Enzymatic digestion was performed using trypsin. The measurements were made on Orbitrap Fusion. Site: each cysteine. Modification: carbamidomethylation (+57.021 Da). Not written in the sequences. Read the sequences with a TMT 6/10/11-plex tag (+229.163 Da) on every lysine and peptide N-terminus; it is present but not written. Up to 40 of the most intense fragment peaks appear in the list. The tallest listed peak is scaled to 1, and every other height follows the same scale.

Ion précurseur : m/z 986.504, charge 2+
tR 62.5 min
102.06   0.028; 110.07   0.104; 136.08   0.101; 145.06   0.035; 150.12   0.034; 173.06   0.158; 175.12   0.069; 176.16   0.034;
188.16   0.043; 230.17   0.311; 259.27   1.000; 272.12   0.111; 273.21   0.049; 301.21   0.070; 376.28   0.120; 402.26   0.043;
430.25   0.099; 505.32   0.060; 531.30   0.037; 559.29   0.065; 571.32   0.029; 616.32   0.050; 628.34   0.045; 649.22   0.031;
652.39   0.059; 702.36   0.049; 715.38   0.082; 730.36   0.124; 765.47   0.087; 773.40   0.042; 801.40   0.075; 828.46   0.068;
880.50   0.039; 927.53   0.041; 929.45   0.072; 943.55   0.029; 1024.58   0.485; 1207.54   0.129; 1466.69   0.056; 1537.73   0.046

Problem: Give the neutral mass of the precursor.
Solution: Applying (m/z − 1.00728) × 2 yields 1970.993 Da.

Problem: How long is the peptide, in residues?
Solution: 13 residues.

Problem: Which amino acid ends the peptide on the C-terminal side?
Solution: K = lysine.

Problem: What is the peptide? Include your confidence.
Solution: AEEGNAQYDLFEK
Reliability: high

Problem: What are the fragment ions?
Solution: [(376.28, "y1"), (505.32, "y2"), (652.39, "y3"), (765.47, "y4"), (880.50, "y5"), (301.21, "b1"), (430.25, "b2"), (559.29, "b3"), (616.32, "b4"), (730.36, "b5"), (801.40, "b6"), (929.45, "b7"), (1207.54, "b9"), (273.21, "a1"), (402.26, "a2"), (531.30, "a3"), (702.36, "a5"), (773.40, "a6"), (102.06, "immonium E"), (136.08, "immonium Y"), (230.17, "cleaved tag")]

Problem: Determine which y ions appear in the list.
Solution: y1, y2, y3, y4 and y5.

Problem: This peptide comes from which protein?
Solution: Putative monooxygenase YcnE (ycnE, P94425), residues 31 to 43.

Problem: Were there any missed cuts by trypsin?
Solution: Missed sites: 0.